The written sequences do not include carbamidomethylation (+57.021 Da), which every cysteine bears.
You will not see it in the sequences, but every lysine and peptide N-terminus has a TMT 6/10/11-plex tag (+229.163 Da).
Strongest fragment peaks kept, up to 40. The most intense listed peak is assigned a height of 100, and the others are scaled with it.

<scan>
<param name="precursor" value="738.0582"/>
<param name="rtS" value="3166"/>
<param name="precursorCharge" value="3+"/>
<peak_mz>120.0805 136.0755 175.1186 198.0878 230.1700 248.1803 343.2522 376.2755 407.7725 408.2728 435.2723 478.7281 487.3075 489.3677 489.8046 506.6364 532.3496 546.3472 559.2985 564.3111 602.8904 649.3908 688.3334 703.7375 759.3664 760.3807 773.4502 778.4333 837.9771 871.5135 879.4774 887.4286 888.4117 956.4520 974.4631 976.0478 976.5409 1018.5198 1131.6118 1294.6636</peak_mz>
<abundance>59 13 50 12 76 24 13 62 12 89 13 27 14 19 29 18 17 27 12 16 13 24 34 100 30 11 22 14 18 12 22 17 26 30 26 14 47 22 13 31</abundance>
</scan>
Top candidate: AEEEAQSLFVTECIK (0.99)
Elemental formula: C91[13C]8H160N20[15N]2O32S
Share of listed intensity explained: 38%
Bonds covered: 10 of 14
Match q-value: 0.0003
Protein match: Dedicator of cytokinesis protein 9 (DOCK9, Q9BZ29)
Measured neutral mass: 2211.153 Da
Residues the ladder does not order: A1-E3, L8-V10
Peak assignments: 230.1700 -> whole tag; 376.2755 -> y1; 120.0805 -> F immonium; 688.3334 -> b4; 956.4520 -> b7-H2O; 759.3664 -> b5; 974.4631 -> b7; 649.3908 -> y3; 879.4774 -> y5; 489.3677 -> y2; 887.4286 -> b6; 778.4333 -> y4; 559.2985 -> b3

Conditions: Organism: Homo sapiens. The peptides come from proteins digested with trypsin. Setup: Orbitrap Fusion, HCD.